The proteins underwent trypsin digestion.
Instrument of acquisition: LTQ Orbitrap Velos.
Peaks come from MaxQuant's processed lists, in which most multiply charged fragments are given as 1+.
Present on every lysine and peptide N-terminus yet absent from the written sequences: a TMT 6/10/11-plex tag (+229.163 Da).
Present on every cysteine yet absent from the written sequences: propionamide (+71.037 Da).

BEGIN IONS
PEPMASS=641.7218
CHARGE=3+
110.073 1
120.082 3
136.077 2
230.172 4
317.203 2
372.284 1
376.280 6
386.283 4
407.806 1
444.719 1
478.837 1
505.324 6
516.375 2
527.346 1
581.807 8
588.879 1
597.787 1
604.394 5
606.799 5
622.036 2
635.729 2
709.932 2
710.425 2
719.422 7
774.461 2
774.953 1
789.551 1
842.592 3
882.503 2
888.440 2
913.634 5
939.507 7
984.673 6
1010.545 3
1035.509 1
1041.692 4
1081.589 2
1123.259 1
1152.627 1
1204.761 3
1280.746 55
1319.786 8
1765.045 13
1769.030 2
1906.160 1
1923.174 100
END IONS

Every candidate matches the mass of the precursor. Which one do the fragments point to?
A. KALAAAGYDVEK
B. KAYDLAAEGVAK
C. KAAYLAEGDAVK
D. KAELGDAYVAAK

Answer: A

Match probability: 99%
Identified fragments: 376.28 y1, 505.32 y2, 604.39 y3, 719.42 y4, 939.51 y6, 1010.55 y7, 1081.59 y8, 1152.63 y9, 386.28 b3²⁺, 842.59 b4, 913.63 b5, 984.67 b6, 1041.69 b7, 1204.76 b8, 1319.79 b9, 709.93 b10²⁺, 774.46 b11²⁺, 635.73 parent-H2O³⁺, 1923.17 parent, 136.08 immonium Y, 230.17 intact tag